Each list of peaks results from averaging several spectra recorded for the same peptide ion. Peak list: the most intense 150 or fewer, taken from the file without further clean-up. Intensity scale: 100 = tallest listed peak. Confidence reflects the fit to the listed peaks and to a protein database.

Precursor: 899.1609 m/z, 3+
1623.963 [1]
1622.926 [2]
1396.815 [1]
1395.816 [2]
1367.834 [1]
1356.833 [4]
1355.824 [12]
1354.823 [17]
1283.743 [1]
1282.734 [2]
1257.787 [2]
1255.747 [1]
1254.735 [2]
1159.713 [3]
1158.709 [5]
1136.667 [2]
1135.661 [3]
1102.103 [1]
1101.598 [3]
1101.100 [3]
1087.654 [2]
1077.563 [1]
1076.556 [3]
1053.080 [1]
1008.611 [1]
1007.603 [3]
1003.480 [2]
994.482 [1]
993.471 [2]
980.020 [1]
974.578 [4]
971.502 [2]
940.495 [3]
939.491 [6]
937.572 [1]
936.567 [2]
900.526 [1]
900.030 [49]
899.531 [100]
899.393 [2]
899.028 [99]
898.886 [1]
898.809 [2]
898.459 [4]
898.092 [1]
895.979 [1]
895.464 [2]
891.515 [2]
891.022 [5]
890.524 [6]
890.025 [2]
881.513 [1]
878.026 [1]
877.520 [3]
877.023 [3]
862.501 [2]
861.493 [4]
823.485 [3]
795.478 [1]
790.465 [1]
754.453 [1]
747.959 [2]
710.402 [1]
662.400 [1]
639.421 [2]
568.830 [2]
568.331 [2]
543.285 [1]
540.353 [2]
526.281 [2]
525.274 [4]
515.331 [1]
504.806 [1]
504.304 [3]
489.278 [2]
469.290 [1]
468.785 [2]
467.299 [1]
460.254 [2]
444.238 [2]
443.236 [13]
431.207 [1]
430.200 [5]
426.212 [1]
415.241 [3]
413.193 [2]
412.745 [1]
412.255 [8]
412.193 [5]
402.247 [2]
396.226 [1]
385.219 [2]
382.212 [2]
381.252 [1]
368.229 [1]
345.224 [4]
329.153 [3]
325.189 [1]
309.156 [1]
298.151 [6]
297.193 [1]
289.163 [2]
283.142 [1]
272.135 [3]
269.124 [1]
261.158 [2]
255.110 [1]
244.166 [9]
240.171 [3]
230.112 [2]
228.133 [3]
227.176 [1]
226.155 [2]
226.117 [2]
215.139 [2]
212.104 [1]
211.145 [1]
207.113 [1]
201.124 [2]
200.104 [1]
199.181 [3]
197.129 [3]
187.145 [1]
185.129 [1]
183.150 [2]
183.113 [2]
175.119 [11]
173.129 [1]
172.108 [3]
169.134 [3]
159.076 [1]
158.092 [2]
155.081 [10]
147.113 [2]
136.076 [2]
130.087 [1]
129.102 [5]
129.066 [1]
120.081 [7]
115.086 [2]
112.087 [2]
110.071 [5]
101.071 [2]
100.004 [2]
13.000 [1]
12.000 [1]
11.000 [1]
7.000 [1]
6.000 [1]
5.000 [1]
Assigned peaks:
244.166: y2
412.255: y4
120.081: immonium F
129.102: y1-H2O
1101.598: y20++ iso1
1101.100: y20++
228.133: b3
147.113: y1
101.071: a2
382.212: b5
226.155: y2-H2O
639.421: y6
540.353: y5
1102.103: y20++ iso2
754.453: y7
129.066: b2
130.087: y1-NH3
325.189: b4
297.193: y3-H2O
Best match: AGVPGIPPNSTLVFDVELLDVKPAPK, carrying a sodium ion in place of a proton (+21.982 Da) at an undetermined site
ID confidence: 90%
Species: Escherichia coli

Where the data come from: Sample species: Escherichia coli. How were the ions fragmented? By HCD.